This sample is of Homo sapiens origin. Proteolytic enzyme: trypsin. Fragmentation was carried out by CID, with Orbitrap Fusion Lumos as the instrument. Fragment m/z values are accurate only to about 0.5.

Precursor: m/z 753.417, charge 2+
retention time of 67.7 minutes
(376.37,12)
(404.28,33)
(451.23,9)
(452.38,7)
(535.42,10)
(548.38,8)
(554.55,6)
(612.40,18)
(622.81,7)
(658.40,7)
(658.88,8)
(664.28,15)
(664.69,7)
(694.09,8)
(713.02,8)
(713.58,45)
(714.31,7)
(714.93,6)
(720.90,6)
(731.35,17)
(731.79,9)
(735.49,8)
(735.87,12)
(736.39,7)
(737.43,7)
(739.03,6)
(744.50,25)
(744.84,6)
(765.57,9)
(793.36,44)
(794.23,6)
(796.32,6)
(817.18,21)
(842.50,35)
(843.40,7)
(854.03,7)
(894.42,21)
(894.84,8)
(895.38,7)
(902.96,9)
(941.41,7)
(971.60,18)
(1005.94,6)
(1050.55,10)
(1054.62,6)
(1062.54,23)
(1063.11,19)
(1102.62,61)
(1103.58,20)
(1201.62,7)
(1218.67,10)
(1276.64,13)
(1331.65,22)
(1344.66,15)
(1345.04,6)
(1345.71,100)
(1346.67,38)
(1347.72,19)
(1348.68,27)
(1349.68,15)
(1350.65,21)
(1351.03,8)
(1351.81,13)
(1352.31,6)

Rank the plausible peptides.
[+304.2071]-VMEETPNILR - 0.99

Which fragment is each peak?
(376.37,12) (a1)
(404.28,33) (b1)
(451.23,9) (n/a)
(452.38,7) (n/a)
(535.42,10) (b2)
(548.38,8) (n/a)
(554.55,6) (n/a)
(612.40,18) (y5)
(622.81,7) (n/a)
(658.40,7) (n/a)
(658.88,8) (n/a)
(664.28,15) (b3)
(664.69,7) (n/a)
(694.09,8) (n/a)
(713.02,8) (n/a)
(713.58,45) (y6)
(714.31,7) (n/a)
(714.93,6) (n/a)
(720.90,6) (n/a)
(731.35,17) (n/a)
(731.79,9) (n/a)
(735.49,8) (n/a)
(735.87,12) (n/a)
(736.39,7) (n/a)
(737.43,7) (n/a)
(739.03,6) (n/a)
(744.50,25) (parent-H2O++)
(744.84,6) (n/a)
(765.57,9) (a4)
(793.36,44) (b4)
(794.23,6) (b4 M+1)
(796.32,6) (n/a)
(817.18,21) (n/a)
(842.50,35) (y7)
(843.40,7) (y7 M+1)
(854.03,7) (n/a)
(894.42,21) (b5)
(894.84,8) (n/a)
(895.38,7) (n/a)
(902.96,9) (n/a)
(941.41,7) (n/a)
(971.60,18) (y8)
(1005.94,6) (n/a)
(1050.55,10) (n/a)
(1054.62,6) (n/a)
(1062.54,23) (n/a)
(1063.11,19) (n/a)
(1102.62,61) (y9)
(1103.58,20) (y9 M+1)
(1201.62,7) (b8-NH3)
(1218.67,10) (b8)
(1276.64,13) (n/a)
(1331.65,22) (b9)
(1344.66,15) (n/a)
(1345.04,6) (n/a)
(1345.71,100) (n/a)
(1346.67,38) (n/a)
(1347.72,19) (n/a)
(1348.68,27) (n/a)
(1349.68,15) (n/a)
(1350.65,21) (n/a)
(1351.03,8) (n/a)
(1351.81,13) (n/a)
(1352.31,6) (n/a)

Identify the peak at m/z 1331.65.
For m/z 1331.65, the assignment is b9: the first 9 residues (VMEETPNIL), charge 1+.